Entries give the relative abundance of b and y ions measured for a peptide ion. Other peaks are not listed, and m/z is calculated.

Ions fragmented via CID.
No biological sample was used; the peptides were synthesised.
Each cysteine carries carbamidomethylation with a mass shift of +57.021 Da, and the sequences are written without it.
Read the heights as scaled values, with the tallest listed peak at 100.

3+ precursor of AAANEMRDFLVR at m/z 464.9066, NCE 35
(625.819;100) y(10)^2
(661.338;12) y(11)^2
(590.301;11) y(9)^2
(533.279;4) y(8)^2
(143.081;3) b(2)
(387.271;3) y(3)
(403.238;2) y(6)^2
(649.367;2) y(5)
(214.119;1) b(3)
(274.187;1) y(2)
(457.204;1) b(5)
(503.724;1) b(9)^2
(534.340;1) y(4)

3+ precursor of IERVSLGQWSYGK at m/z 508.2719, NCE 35
(640.309;100) y(5)
(454.230;41) y(4)
(698.420;30) b(6)
(442.253;27) b(8)^2
(705.362;25) y(12)^2
(535.293;19) b(9)^2
(585.336;19) b(5)
(825.389;18) y(7)
(883.500;17) b(8)
(413.198;16) y(7)^2
(755.441;15) b(7)
(320.658;14) y(5)^2
(768.367;14) y(6)
(384.687;13) y(6)^2
(367.198;12) y(3)
(469.740;11) y(8)^2
(378.224;8) b(7)^2
(498.303;7) b(4)
(349.713;6) b(6)^2
(688.852;6) b(12)^2
(204.134;5) y(2)
(243.134;5) b(2)
(399.235;4) b(3)
(578.809;4) b(10)^2
(293.171;3) b(5)^2
(660.341;3) b(11)^2
(562.790;2) y(10)^2
(938.473;2) y(8)

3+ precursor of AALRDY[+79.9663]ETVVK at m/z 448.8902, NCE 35
(601.794;100) y(9)^2
(637.313;10) y(10)^2
(545.252;7) y(8)^2
(385.665;4) b(6)^2
(143.081;3) b(2)
(575.340;3) y(5)
(246.181;2) y(2)
(412.267;2) b(4)
(345.250;1) y(3)
(467.202;1) y(7)^2
(500.710;1) b(8)^2

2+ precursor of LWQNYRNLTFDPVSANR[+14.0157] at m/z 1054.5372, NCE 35
(1451.707;100) b(11)
(657.368;66) y(6)
(861.437;2) b(6)
(1020.511;2) y(9)
(1247.638;2) y(11)
(1336.680;2) b(10)
(1919.940;2) b(16)
(772.395;1) y(7)
(919.463;1) y(8)
(975.480;1) b(7)
(1088.564;1) b(8)
(1133.595;1) y(10)
(1647.828;1) b(13)

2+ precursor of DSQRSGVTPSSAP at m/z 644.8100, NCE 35
(587.297;100) y(12)^2
(831.396;36) b(8)
(1173.549;30) b(12)
(458.225;25) y(5)
(730.348;25) b(7)
(559.272;20) y(6)
(1102.512;6) b(11)
(543.781;4) y(11)^2
(631.279;4) b(6)
(551.760;3) b(11)^2
(574.258;3) b(5)
(1015.480;3) b(10)
(487.226;2) b(4)
(508.244;2) b(10)^2
(802.394;2) y(9)

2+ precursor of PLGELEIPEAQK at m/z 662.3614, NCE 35
(572.304;100) y(5)
(1113.579;70) y(10)
(752.419;55) b(7)
(814.430;53) y(7)
(927.515;46) y(8)
(685.388;37) y(6)
(639.335;32) b(6)
(397.208;25) b(4)
(510.292;19) b(5)
(978.514;9) b(9)
(268.166;8) b(3)
(346.208;8) y(3)
(211.144;7) b(2)
(1056.557;7) y(9)
(1177.610;6) b(11)
(1226.663;6) y(11)
(1049.551;5) b(10)
(613.835;4) y(11)^2
(464.261;2) y(8)^2
(475.251;2) y(4)
(849.472;2) b(8)
(275.171;1) y(2)
(557.293;1) y(10)^2

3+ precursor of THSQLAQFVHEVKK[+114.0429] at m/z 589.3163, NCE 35
(764.418;100) y(12)^2
(720.902;25) y(11)^2
(239.114;15) b(2)
(754.421;13) y(5)
(377.714;7) y(5)^2
(488.319;7) y(3)
(656.872;7) y(10)^2
(261.156;6) y(1)
(617.362;6) y(4)
(195.129;4) y(2)^2
(427.248;4) y(6)^2
(567.289;4) b(5)
(575.294;4) b(10)^2
(600.330;4) y(9)^2
(689.349;4) b(12)^2
(766.384;4) b(7)
(389.251;3) y(2)
(500.782;3) y(7)^2
(564.812;3) y(8)^2
(639.815;3) b(11)^2
(913.453;3) b(8)
(326.146;2) b(3)
(457.230;2) b(8)^2
(638.326;2) b(6)
(753.397;2) b(13)^2
(853.489;2) y(6)
(1000.557;2) y(7)
(1012.521;2) b(9)
(309.184;1) y(4)^2

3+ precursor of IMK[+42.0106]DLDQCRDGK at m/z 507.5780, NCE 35
(638.801;100) y(10)^2
(704.321;44) y(11)^2
(659.300;17) b(10)^2
(553.748;14) y(9)^2
(496.235;13) y(8)^2
(204.134;7) y(2)
(382.179;7) y(6)^2
(245.132;5) b(2)
(415.237;5) b(3)
(530.264;4) b(4)
(758.375;3) b(6)
(439.693;2) y(7)^2
(475.262;2) y(4)
(763.352;2) y(6)
(643.348;1) b(5)

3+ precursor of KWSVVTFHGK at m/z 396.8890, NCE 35
(589.309;100) y(5)
(530.782;74) y(9)^2
(501.282;72) b(4)
(295.158;43) y(5)^2
(488.262;36) y(4)
(201.610;23) b(3)^2
(521.777;21) b(9)^2
(600.350;21) b(5)
(344.692;19) y(6)^2
(341.193;13) y(3)
(437.743;13) y(8)^2
(244.634;11) y(4)^2
(351.203;11) b(6)^2
(493.266;11) b(8)^2
(688.378;9) y(6)
(204.134;4) y(2)
(300.679;4) b(5)^2
(701.398;4) b(6)
(171.100;2) y(3)^2
(315.182;2) b(2)
(402.214;2) b(3)
(787.446;2) y(7)

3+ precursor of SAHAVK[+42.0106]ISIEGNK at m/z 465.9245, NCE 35
(318.177;100) y(3)
(647.336;100) y(6)
(418.735;82) b(8)^2
(375.219;81) b(7)^2
(447.220;76) y(4)
(560.304;61) y(5)
(749.430;39) b(7)
(324.172;37) y(6)^2
(760.420;36) y(7)
(636.346;35) b(6)
(539.798;24) b(10)^2
(380.714;12) y(7)^2
(280.656;11) y(5)^2
(625.330;10) b(12)^2
(836.462;9) b(8)
(475.277;7) b(9)^2
(367.172;6) b(4)
(261.156;2) y(2)
(296.135;2) b(3)
(550.819;2) y(10)^2
(619.349;2) y(11)^2
(147.113;1) y(1)
(515.301;1) y(9)^2
(654.867;1) y(12)^2